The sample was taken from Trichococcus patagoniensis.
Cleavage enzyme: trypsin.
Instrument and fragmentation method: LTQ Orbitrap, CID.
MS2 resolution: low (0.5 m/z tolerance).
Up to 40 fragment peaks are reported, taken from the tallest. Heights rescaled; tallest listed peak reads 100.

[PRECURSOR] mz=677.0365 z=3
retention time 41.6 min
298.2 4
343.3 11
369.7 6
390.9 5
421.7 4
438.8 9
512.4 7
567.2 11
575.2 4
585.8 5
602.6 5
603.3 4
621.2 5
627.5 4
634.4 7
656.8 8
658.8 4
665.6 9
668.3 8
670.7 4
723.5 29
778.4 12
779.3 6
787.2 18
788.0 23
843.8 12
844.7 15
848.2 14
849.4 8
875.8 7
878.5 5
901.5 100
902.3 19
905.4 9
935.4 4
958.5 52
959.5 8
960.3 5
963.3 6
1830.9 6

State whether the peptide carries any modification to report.
No modifications to list.

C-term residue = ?
Lysine (K)

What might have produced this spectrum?
LNDLQEIILEPNFTNKK [near certain, 99%]

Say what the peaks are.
{"y7": 848.2, "y10^2+": 602.6, "y11^2+": 658.8, "y12^2+": 723.5, "y13^2+": 787.2, "y14^2+": 843.8, "y15^2+": 901.5, "y16^2+": 958.5, "b3": 343.3, "y13-H2O^2+": 778.4, "b5-NH3": 567.2, "y7 isotope": 849.4}

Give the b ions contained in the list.
b3.

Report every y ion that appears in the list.
y7, y10, y11, y12, y13, y14, y15 and y16.

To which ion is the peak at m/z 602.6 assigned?
The peak at m/z 602.6 is assigned to y10^2+, which represents the last 10 residues (ILEPNFTNKK), charge 2+.

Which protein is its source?
Uncharacterized protein DUF1788 (C8U37_11464, A0A2T5IHM1), residues 8 to 24.